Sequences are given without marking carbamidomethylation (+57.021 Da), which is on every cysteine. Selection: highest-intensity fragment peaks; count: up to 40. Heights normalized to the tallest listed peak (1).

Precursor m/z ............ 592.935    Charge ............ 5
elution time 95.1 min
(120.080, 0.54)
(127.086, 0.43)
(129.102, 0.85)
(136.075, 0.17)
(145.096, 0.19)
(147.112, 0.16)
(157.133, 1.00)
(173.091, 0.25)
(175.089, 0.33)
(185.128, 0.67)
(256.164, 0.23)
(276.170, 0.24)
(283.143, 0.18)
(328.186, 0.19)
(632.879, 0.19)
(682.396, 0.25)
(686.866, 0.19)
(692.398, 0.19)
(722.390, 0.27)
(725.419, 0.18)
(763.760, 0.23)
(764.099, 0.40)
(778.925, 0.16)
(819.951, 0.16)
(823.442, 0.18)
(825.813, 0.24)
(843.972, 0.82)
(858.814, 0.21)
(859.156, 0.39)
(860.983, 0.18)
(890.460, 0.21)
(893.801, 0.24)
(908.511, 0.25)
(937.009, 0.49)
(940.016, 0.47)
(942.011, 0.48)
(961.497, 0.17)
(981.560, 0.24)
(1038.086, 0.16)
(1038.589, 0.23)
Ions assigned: 120.080 [F immonium], 129.102 [y1-H2O], 147.112 [y1], 157.133 [a2], 185.128 [b2], 256.164 [b3], 328.186 [int LDV], 692.398 [y17 3+], 725.419 [y18 3+], 763.760 [y19 3+], 764.099 [y19 3+ isotope], 843.972 [y14 2+], 858.814 [y22 3+], 981.560 [y16 2+], 1038.086 [y17 2+], 1038.589 [y17 2+ isotope]
Interpretation: ALAMTALDVIFKPELLEGIREDFKLK
Est. probability: 90%
Chemical formula: C137H226N32O38S | Share of listed intensity explained: 50% | Bond coverage: 9 of 25 | Organism: Homo sapiens | Measured neutral mass: 2959.639 Da | Order not fixed by the main ion series: A1-L2, T5-L7, F11-K12, P13-L25

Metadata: Organism(s): Homo sapiens. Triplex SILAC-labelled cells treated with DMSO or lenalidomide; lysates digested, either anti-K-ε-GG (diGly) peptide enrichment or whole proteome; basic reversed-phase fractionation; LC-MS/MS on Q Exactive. The sample: extract: whole proteome; method: triplex SILAC (light/medium/heavy), basic reversed-phase fractionation, Q Exactive; silac mix: light lenalidomide 1 uM, medium lenalidomide 10 uM, heavy DMSO; fraction: 12. The peptides result from digestion with trypsin. Fragmentation was done with HCD.